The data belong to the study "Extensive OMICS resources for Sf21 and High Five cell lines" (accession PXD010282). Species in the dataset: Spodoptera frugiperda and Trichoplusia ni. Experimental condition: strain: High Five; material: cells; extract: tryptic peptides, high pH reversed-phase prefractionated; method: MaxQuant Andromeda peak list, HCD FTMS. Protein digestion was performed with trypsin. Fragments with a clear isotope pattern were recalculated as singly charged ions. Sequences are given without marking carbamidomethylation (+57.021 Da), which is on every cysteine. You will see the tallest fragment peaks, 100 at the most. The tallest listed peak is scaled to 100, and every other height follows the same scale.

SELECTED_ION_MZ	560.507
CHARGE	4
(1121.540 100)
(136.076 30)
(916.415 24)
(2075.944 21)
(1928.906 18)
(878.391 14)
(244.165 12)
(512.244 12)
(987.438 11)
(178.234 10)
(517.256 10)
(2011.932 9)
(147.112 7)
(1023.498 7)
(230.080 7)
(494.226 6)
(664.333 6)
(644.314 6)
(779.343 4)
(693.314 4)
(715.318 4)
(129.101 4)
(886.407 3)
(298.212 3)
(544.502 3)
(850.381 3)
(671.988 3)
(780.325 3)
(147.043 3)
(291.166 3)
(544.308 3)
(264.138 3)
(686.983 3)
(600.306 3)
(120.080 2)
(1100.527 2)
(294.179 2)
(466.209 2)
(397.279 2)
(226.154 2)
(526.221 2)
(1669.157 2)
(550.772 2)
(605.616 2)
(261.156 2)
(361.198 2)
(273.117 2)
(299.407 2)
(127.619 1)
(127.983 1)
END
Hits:
1. YM[+15.9949]DRGEGSQVIAHDFPEGSK, 0.99
Intensity explained: 42% | Cleavages seen: 11 of 19 | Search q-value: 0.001 | Order not fixed by the main ion series: D3-Q9, P16-E17, G18-S19
Matched peaks:
Y immonium 136.076
y8 916.415
y19 2075.944
y18 1928.906
y9 987.438
y5 517.256
y19-64 2011.932
y1 147.112
y9(2+) 494.226
y6 664.333
y7 779.343
y1-18 129.101
y3 291.166
y11(2+) 600.306
F immonium 120.080
y10 1100.527
y10(2+) 550.772
internal-GSQ 273.117